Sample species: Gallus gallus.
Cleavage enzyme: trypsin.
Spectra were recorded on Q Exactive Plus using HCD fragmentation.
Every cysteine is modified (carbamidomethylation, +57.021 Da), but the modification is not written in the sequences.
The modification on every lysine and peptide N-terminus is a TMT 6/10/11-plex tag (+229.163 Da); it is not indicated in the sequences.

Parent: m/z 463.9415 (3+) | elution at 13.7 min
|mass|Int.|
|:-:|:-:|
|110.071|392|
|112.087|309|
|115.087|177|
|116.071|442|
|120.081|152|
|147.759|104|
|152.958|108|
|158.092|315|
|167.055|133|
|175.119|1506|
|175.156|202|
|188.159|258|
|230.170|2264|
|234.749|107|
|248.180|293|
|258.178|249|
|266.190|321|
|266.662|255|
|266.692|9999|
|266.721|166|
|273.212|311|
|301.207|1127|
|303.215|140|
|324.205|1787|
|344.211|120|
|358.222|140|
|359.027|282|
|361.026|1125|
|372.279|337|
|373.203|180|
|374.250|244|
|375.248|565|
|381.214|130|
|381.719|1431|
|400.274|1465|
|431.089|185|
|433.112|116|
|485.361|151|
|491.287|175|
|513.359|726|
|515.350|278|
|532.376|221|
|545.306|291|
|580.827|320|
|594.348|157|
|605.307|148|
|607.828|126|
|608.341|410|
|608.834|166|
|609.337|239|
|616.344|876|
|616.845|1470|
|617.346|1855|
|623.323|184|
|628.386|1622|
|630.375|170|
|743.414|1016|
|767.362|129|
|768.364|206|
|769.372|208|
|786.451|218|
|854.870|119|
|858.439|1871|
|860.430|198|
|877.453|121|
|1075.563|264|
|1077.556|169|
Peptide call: AVLDDDKR, very high, 99%
Theoretical neutral mass: 1388.8029 Da; Mass error: -0.2 ppm; Neutral mass: 1388.803 Da; Residues whose order the peaks leave open: none
Peak identities: 112.087 -> imm(R-NH3); 158.092 -> y1-NH3; 175.119 -> y1; 230.170 -> intact tag; 258.178 -> y2-NH3++; 266.692 -> y2++; 273.212 -> a1; 301.207 -> b1; 324.205 -> y3++; 372.279 -> a2; 373.203 -> y4-NH3++; 381.719 -> y4++; 400.274 -> b2; 485.361 -> a3; 513.359 -> b3; 515.350 -> y2-NH3; 532.376 -> y2; 545.306 -> y7++; 628.386 -> b4; 630.375 -> y3-NH3; 743.414 -> b5; 858.439 -> b6; 860.430 -> y5-NH3; 877.453 -> y5